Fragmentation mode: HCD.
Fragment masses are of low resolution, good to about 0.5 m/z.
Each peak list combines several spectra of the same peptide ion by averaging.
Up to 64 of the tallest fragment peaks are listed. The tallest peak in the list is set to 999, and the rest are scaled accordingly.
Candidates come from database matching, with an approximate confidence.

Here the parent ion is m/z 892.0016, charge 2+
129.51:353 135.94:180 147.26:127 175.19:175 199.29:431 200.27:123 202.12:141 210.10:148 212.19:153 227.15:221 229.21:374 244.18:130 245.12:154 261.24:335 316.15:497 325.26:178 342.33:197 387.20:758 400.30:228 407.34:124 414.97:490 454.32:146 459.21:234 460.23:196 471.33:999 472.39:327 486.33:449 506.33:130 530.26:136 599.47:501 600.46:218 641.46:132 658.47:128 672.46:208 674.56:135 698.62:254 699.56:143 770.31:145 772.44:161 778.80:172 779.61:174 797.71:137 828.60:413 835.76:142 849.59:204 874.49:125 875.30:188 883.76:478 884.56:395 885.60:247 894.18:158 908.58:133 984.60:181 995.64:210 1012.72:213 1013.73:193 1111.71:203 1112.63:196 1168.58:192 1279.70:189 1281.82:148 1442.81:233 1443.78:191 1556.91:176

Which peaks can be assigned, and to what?
- y1+, 147.26
- y2+, 261.24
- y4+, 471.33
- y5+, 599.47
- y6+, 698.62
- y7+, 797.71
- y9+, 1012.72
- y10+, 1111.71
- y13+, 1442.81
- y14+, 1556.91
- y15++, 835.76
- b2+, 227.15
- b6+, 672.46
- y2-NH3+, 244.18
- y4-NH3+, 454.32
- y7-H2O+, 779.61
- y9-NH3+, 995.64
- a2+, 199.29
- a4+, 400.30
- y4+ isotope, 472.39
- y5+ isotope, 600.46
- y6+ isotope, 699.56
- y13+ isotope, 1443.78

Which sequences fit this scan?
IINSDEVQSVVKPLNK
Confidence: secure, 99%

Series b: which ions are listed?
b2 and b6.

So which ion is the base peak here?
The ion at m/z 471.33 is y4+, corresponding to the last 4 residues (PLNK), charge 1+.

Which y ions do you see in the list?
y1, y2, y4, y5, y6, y7, y9, y10, y13, y14 and y15.